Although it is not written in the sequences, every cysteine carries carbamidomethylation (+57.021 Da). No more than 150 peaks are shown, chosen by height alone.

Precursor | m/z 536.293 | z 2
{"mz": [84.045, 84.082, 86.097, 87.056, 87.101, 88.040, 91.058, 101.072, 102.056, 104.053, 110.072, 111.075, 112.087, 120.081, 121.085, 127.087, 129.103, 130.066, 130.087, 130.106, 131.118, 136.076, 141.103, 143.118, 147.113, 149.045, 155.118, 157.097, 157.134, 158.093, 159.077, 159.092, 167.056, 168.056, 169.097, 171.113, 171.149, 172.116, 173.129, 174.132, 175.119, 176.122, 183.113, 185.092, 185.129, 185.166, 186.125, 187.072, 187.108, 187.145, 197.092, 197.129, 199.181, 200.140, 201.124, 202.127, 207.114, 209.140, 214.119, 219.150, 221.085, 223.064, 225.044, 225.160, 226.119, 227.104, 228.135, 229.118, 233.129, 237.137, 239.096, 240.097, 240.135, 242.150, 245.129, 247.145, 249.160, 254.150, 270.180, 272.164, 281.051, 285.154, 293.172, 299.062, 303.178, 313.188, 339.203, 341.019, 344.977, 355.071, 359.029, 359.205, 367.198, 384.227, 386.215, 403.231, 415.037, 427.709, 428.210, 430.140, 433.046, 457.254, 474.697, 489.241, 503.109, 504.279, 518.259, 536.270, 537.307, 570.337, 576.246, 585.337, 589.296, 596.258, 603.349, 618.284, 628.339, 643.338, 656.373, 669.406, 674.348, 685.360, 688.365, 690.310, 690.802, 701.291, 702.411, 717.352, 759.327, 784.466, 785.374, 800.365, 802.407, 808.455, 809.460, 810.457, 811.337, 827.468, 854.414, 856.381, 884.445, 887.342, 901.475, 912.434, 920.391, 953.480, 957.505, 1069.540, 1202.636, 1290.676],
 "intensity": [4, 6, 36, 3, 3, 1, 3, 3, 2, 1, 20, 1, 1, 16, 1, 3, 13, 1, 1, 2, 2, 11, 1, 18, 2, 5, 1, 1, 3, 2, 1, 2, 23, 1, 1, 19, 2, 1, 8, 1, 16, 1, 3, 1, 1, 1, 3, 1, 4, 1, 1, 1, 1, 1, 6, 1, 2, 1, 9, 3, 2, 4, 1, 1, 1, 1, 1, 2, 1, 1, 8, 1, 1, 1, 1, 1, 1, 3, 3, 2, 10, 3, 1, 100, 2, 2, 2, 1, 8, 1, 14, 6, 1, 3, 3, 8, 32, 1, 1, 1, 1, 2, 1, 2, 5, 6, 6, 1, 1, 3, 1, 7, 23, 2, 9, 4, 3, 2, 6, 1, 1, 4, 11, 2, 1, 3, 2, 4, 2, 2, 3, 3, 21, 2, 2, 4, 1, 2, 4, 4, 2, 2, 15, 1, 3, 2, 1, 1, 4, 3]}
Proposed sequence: AVVNVADLDR, very strong, 99%
PTMs: none
Chemical formula: C45H78N14O16
Share of listed intensity explained: 28%
Cleavages seen: 7 of 9
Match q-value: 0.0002
Neutral mass: 1070.571 Da
Residues whose order the peaks leave open: A1-V2, L8-D9
Assignments: Imm-L/I = 86.097; Imm-N = 87.056; Imm-L/I isotope = 87.101; Imm-D = 88.040; Imm-R-NH3 = 112.087; a2 = 143.118; y1-NH3 = 158.093; b2 = 171.113; b2 isotope = 172.116; y1 = 175.119; y1 isotope = 176.122; b3 = 270.180; internal NVA = 285.154; internal VVN = 313.188; b4-NH3 = 367.198; b4 = 384.227; y3 = 403.231; y4 = 518.259; y5 = 589.296; y6 = 688.365; y7-NH3 = 785.374; y7 = 802.407; y8-NH3 = 884.445; y8 = 901.475

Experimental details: organism=Enterobacter cloacae. The study tests whether the membrane-permeabilizing enhancer NV716 lets oxadiazolone (OX) and cyclipostin/cyclophostin (CyC) inhibitors act on Enterobacter cloacae. It identifies their protein targets by click-chemistry activity-based protein profiling. Cultures were treated with alkyne probes iBPyneOX or CyC32yne plus NV716, or DMSO plus NV716 as the control. Biotin-clicked proteins were enriched on streptavidin and compared by label-free quantification. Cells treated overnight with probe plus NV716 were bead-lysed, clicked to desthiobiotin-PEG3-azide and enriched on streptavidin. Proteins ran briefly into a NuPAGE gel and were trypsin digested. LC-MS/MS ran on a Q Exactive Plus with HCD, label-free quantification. Sample details: strain: ATCC 23355; material: cell lysate; extract: streptavidin enrichment of click-labelled proteins. Proteolytic enzyme: trypsin. For these measurements the instrument was Q Exactive Plus. The software merged each recognised isotope cluster into one peak at charge 1.